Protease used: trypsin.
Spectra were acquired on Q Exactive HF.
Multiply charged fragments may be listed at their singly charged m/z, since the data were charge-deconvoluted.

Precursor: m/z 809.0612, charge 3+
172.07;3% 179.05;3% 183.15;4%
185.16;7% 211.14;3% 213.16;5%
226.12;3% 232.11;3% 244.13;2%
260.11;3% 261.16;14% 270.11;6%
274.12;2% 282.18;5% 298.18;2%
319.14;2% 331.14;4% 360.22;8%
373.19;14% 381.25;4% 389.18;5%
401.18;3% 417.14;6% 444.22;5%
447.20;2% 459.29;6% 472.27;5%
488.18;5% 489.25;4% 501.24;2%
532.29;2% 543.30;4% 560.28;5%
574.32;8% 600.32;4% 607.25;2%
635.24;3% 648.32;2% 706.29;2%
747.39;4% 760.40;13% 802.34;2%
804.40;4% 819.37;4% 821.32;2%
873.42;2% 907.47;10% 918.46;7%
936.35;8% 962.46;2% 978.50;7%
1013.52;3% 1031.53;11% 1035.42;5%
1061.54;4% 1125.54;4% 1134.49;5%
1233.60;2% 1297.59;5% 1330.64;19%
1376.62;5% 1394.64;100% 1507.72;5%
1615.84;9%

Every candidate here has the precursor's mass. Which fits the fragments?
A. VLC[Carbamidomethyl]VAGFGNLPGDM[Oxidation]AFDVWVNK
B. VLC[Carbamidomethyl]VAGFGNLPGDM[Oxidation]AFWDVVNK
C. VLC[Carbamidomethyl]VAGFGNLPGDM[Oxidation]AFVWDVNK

Candidate B. Match counts for b and y ions: 17 for A, 19 for B and 17 for C.

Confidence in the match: very strong, 99%
Fragment annotation:
* 1394.64 = y12
* 1330.64 = y12-CH4SO
* 373.19 = b3
* 261.16 = y2
* 760.40 = y6
* 1031.53 = b10
* 907.47 = y7
* 360.22 = y3
* 574.32 = y5
* 978.50 = y8
* 918.46 = b9
* 185.16 = a2
* 270.11 = PGD internal
* 459.29 = y4
* 417.14 = PGDM[Oxidation] internal
* 1297.59 = y11
* 213.16 = b2
* 1507.72 = y13
* 1376.62 = y12-H2O
* 488.18 = PGDM[Oxidation]A internal
* 183.15 = LP-CO internal
* 1061.54 = y9-CH4SO
* 543.30 = b5
* 747.39 = b7
* 1125.54 = y9
* 600.32 = b6
* 804.40 = b8
* 331.14 = C[Carbamidomethyl]VA internal
* 1013.52 = b10-H2O
* 211.14 = LP internal
* 172.07 = GN internal
* 260.11 = C[Carbamidomethyl]V internal
* 232.11 = C[Carbamidomethyl]V-CO internal
* 244.13 = y2-NH3
* 1233.60 = y11-CH4SO
* 274.12 = LC[Carbamidomethyl] internal
* 319.14 = FGN internal